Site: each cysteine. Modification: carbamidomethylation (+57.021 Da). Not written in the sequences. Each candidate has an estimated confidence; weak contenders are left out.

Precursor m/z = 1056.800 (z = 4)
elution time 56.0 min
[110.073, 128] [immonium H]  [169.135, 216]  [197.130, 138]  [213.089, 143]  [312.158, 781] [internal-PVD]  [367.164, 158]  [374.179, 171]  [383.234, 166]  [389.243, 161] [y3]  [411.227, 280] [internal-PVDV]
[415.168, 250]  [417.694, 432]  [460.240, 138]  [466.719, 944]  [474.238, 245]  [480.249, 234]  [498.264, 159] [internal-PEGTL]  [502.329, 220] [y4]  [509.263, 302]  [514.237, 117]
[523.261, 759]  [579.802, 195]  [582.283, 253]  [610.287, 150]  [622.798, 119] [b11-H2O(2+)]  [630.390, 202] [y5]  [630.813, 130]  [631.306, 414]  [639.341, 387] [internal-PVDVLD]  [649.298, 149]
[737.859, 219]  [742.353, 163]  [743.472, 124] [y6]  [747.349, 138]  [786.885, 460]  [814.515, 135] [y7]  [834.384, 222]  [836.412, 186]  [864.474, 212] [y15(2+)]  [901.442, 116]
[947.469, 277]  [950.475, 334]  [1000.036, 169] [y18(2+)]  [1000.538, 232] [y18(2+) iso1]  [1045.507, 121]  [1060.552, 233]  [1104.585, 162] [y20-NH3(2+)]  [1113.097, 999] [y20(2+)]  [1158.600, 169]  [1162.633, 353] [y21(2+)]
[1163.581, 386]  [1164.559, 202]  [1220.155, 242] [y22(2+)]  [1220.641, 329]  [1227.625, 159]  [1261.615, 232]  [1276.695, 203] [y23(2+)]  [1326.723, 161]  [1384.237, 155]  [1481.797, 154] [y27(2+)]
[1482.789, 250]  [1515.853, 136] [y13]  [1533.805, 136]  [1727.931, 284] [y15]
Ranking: {"[Acetyl]-PDGELHANLLCPVDVLDVPEGTLPDKQSTEQAIQLLEK": 0.85, "PDGELHANLLCPVDVLDVPEGTLPDK[Acetyl]QSTEQAIQLLEK": 0.05}
The doubt is over which residue is modified.
PTMs: acetylation on the N-terminus
Calculated monoisotopic mass: 4223.1308 Da
Backbone bonds with an ion: 13 of 37
From protein: Iduronate 2-sulfatase (IDS, P22304)
Residues: 174-211
Taxon: Homo sapiens
Neutral mass: 4223.171 Da
Order not shown by the fragments: P1-C11, P12-V15, P19-E20, G21-L23, P24-D25, K26-Q31, L36-K38

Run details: Taxonomy: Homo sapiens. Acquired with HCD fragmentation.